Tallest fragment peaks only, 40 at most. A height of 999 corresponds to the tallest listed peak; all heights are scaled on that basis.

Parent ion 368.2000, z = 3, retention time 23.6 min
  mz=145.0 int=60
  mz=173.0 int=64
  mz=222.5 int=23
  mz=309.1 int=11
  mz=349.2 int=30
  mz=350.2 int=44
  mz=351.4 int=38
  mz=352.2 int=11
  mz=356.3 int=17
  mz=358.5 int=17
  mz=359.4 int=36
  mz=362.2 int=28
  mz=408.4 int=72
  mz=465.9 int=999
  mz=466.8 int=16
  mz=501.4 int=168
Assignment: TADLEEIRR
Estimated probability: 99%
PTMs: none; Calculated mass: 1101.5778 Da; Intensity explained: 85%; Measured neutral mass: 1101.578 Da; Order not fixed by the main ion series: L4-R9
What each peak is:
145.0	a2
173.0	b2
362.2	precursor-18^3
408.4	y6^2
465.9	y7^2
501.4	y8^2

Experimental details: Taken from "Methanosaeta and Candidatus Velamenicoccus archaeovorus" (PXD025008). Digestion protease: trypsin. Instrument = LTQ Orbitrap Velos; fragmentation = CID. Fragments were measured at unit resolution, so match them within 0.5 m/z.